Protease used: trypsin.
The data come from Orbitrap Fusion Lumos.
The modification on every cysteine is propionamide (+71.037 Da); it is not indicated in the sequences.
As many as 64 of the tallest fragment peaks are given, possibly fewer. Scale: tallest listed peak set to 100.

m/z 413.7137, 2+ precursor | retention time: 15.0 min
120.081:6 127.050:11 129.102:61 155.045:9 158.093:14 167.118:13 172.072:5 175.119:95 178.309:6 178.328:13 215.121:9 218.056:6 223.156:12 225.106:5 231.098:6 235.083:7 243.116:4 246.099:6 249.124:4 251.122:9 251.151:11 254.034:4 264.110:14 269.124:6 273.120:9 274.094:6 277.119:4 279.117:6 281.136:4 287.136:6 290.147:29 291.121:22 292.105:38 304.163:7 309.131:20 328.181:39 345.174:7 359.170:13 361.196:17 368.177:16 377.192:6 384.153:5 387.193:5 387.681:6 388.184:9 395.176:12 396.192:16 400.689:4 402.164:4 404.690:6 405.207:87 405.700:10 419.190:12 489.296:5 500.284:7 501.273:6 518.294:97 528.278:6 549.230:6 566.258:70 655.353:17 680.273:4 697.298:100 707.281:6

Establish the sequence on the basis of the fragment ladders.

The neutral mass of the precursor (m/z 413.7137, 2+) is 825.413 Da.

The y series goes from the C-terminus, and its starting value is water plus a proton (19.018):
y1 175.119: +156.101 = R
y2 304.163: +129.044 = E
y3 405.207: +101.044 = T
y4 518.294: +113.087 = L/I
y5 655.353: +137.059 = H
From the end of the y ladder to the whole peptide (MH+): 171.07 = a gap that fits G + N (order open)

b ions in order from the N-terminus, measured from a proton (1.007):
b2 172.072: +171.065 = a gap that fits G + N (order open)
b3 309.131: +137.059 = H

Result: {171.065}HLTER, incomplete where a mass is shown. I and L are not distinguished.

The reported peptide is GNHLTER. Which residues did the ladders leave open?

GN accounts for the 171.065 gap (calc. 171.064).
Total: 825.409 Da calculated, 825.413 Da from the precursor.

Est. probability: 99%
Marked peaks: 175.119 = y1, 304.163 = y2, 405.207 = y3, 518.294 = y4, 655.353 = y5, 328.181 = y5^2, 172.072 = b2, 309.131 = b3, 158.093 = y1-NH3, 287.136 = y2-NH3, 388.184 = y3-NH3, 500.284 = y4-H2O, 155.045 = b2-NH3, 291.121 = b3-H2O, 292.105 = b3-NH3, 281.136 = a3, 223.156 = internal HL-CO, 231.098 = internal TE, 251.151 = internal HL